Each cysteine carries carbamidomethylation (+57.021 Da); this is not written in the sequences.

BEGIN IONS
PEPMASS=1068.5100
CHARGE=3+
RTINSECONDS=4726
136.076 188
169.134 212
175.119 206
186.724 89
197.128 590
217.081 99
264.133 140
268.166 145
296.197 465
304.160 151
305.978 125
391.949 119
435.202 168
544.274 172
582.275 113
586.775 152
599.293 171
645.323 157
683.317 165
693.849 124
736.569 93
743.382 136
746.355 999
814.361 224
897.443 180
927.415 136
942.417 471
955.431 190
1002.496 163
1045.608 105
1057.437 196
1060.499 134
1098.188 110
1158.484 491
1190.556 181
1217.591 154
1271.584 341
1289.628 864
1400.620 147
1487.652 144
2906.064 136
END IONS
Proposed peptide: HSGGFIFPPSYVPVVMSELTDQMTFMER picked at isotope +1 - fairly confident
Elemental formula: C145H216N34O42S3; Calculated monoisotopic mass: 3201.4974 Da; Precursor neutral mass: 3202.508 Da (M+1 peak); Residues whose order the peaks leave open: H1-I6, P8-Y11, V15-M16
Peaks accounted for: {"b7": 746.355, "b12": 1289.628, "internal VP": 197.128, "y9": 1158.484, "y7": 942.417, "internal VPV": 296.197, "y10": 1271.584, "y6": 814.361, "internal VP-CO": 169.134, "y1": 175.119, "y8": 1057.437, "Y immonium": 136.076, "b11": 1190.556, "internal PPSYV": 544.274, "b6": 599.293, "y3": 435.202, "y5": 683.317, "b12 2+": 645.323, "b11-H2O 2+": 586.775, "y2": 304.160, "y11": 1400.620, "y12": 1487.652, "b14 2+": 743.382, "b13 2+": 693.849, "y4": 582.275, "internal SE": 217.081}

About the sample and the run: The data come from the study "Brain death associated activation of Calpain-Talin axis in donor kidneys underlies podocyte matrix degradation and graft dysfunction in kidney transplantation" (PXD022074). The origin of the sample is Homo sapiens. Sample details: run type: fraction series; material: kidney cortex biopsy, pooled; fraction: gel slice 19. The protease here was trypsin. The data come from Q Exactive HF.